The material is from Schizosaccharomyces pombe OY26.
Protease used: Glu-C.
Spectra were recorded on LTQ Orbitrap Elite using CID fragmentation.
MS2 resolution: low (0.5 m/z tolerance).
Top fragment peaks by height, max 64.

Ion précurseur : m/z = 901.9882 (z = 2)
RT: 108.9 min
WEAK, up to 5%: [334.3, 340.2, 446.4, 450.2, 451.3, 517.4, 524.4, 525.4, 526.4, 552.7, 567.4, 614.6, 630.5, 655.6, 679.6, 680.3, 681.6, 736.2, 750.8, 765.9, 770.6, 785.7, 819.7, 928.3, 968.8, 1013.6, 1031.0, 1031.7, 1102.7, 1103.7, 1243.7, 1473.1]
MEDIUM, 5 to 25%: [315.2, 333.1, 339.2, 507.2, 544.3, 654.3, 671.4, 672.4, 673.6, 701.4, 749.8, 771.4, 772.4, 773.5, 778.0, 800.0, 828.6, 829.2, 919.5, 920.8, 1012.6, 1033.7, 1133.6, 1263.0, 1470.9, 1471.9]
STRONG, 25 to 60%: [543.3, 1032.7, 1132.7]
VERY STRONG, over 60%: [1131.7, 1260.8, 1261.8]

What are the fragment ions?
333.1 is y3 | 446.4 is y4 | 543.3 is y5 | 672.4 is y6 | 771.4 is y7 | 1031.7 is y9 | 1102.7 is y10 | 778.0 is y15^2 | 630.5 is b6 | 701.4 is b7 | 772.4 is b8 | 919.5 is b9 | 1032.7 is b10 | 1131.7 is b11 | 1260.8 is b12 | 1470.9 is b14 | 828.6 is b16^2 | 315.2 is y3-18 | 654.3 is y6-18 | 1243.7 is b12-17 | 544.3 is y5 iso1 | 773.5 is b8 iso1 | 1033.7 is b10 iso1 | 1132.7 is b11 iso1 | 1261.8 is b12 iso1

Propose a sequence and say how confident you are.
TFGPKVAAFLVEPIQGE
Assignment confidence: 0.99

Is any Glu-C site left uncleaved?
Missed cleavages: none.

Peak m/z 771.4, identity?
m/z 771.4 = y7; the last 7 residues (VEPIQGE), charge 1+.

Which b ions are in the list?
b6, b7, b8, b9, b10, b11, b12, b14 and b16.